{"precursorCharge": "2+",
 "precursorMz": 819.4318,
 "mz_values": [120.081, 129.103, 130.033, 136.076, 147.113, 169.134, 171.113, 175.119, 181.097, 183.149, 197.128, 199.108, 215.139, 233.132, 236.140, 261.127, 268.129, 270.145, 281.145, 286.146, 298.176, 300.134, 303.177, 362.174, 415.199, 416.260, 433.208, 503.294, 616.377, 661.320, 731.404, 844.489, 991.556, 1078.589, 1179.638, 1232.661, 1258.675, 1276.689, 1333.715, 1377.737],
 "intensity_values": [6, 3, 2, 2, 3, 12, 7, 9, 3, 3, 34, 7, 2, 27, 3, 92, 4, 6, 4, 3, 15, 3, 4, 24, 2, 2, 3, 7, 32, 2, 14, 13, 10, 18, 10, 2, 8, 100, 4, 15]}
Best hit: M[Oxidation]LTPTSFIDLSLQR
Estimated probability: 99%
Modifications: oxidation on M1
Chemical formula: C72H120N18O23S
Theoretical neutral mass: 1636.8494 Da
Error: -0.2 ppm
Bond coverage: 12 of 13
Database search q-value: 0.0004
Observed mass: 1636.849 Da
Residues the ladder does not order: M1-L2
Identified fragments: [(175.12, "y1"), (303.18, "y2"), (416.26, "y3"), (503.29, "y4"), (616.38, "y5"), (731.40, "y6"), (844.49, "y7"), (991.56, "y8"), (1078.59, "y9"), (1179.64, "y10"), (1276.69, "y11"), (1377.74, "y12"), (261.13, "b2"), (362.17, "b3"), (1258.68, "y11-18"), (197.13, "b2-64"), (298.18, "b3-64"), (233.13, "a2"), (171.11, "int(TP-28)"), (181.10, "int(TP-18)"), (199.11, "int(TP)"), (215.14, "int(LT)"), (433.21, "int(PTSF)"), (661.32, "int(PTSFID)"), (120.08, "F immonium")]

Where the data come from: The study's record names Spodoptera frugiperda and Trichoplusia ni. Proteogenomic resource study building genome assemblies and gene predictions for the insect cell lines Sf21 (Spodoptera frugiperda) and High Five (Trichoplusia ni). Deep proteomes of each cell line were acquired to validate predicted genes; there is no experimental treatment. Sample conditions: strain: Sf21; material: cells; extract: tryptic peptides, high pH reversed-phase prefractionated; method: MaxQuant Andromeda peak list, HCD FTMS. The enzyme used for digestion was trypsin. Charge deconvolution was applied to those fragments whose charge was readable.